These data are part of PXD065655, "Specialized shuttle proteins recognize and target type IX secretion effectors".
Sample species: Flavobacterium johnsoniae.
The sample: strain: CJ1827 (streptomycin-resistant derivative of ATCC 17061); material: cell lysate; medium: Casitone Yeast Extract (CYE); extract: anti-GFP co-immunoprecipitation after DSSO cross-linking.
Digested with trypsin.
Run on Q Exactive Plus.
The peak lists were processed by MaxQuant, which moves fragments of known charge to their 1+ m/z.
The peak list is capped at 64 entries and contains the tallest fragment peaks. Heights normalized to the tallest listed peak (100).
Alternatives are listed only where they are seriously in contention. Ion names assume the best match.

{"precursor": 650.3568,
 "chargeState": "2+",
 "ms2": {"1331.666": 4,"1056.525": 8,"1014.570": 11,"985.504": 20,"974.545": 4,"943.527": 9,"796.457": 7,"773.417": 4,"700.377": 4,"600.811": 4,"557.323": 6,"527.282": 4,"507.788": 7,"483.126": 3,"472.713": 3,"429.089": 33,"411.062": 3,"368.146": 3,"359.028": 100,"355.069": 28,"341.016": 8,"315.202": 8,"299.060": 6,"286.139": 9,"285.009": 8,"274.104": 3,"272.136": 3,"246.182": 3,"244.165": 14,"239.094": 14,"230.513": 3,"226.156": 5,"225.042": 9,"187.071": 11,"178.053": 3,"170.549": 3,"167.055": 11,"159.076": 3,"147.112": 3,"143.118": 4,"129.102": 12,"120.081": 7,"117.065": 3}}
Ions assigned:
imm. F: 120.081
y1-18: 129.102
y1: 147.112
a2: 159.076
b2: 187.071
y2-18: 226.156
y2: 244.165
b3: 286.139
y3: 315.202
y9(2+): 507.788
y5: 527.282
y10(2+): 557.323
y7: 796.457
y8: 943.527
b9: 985.504
y9: 1014.570
Proposed sequence: GEVAFLRPDAPK - 99%
PTMs: none | Matched intensity: 32% | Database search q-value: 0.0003 | Precursor neutral mass: 1298.699 Da | Stretches of unproven order: G1-E2, L6-R7, P8-D9